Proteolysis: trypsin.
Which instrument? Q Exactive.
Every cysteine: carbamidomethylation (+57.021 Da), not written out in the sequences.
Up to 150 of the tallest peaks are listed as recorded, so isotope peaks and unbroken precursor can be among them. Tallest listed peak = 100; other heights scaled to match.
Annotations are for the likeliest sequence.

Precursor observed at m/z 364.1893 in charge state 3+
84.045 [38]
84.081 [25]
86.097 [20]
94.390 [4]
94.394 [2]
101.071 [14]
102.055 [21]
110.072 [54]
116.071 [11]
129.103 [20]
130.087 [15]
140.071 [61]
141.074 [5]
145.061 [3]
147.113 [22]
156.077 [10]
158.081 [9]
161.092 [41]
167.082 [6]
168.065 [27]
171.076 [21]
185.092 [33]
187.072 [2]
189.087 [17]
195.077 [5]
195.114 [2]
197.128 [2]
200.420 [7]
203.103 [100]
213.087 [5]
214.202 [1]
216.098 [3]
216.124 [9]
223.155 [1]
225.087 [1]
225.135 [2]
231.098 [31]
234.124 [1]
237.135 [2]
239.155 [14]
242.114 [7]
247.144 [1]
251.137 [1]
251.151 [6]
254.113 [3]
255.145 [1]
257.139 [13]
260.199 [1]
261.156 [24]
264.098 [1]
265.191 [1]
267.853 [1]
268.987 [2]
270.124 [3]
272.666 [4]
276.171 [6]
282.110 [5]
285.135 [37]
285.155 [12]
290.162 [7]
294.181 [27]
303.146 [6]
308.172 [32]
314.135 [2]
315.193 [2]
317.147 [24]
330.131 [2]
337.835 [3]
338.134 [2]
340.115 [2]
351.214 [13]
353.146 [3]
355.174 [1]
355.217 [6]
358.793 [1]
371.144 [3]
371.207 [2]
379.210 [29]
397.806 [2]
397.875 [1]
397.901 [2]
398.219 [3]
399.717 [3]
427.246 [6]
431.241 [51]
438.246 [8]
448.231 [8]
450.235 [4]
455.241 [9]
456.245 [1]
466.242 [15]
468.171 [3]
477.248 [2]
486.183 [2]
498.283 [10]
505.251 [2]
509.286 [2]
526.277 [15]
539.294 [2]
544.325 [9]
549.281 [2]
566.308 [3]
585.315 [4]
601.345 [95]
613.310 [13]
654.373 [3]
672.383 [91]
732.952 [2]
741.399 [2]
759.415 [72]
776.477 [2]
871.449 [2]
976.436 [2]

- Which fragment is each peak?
    203.103 a2
  601.345 y5
  672.383 y6
  759.415 y7
  110.072 H immonium
  431.241 y3
  161.092 int TS-CO
  84.045 E-H2O immonium
  285.135 int HF
  308.172 int GLH
  231.098 b2
  379.210 int AGLH
  294.181 y2
  84.081 K-NH3 immonium
  317.147 int TSAG
  147.113 y1
  102.055 E immonium
  171.076 int TS-H2O
  129.103 y1-H2O
  86.097 L/I immonium
  189.087 int TS
  130.087 y1-NH3
  257.139 int HF-CO
  455.241 int GLHF
  544.325 y4
  216.124 y3++
  276.171 y2-H2O
  251.151 int LH
  213.087 b2-H2O
  272.666 y4++
  398.219 int LHF
  216.098 int SAG
  741.399 y7-H2O
  371.207 y7-H2O++
  314.135 b3-H2O
  223.155 int LH-CO
  456.245 int GLHF isotope

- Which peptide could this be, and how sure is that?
  TETSAGLHFK
Confidence in the match: 99%
Other contenders: none close

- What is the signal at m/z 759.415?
  It is y7 at m/z 759.415: the last 7 residues (SAGLHFK), charge 1+.

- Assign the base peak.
  Identity of m/z 203.103: a2 - the first 2 residues (TE), charge 1+, minus CO.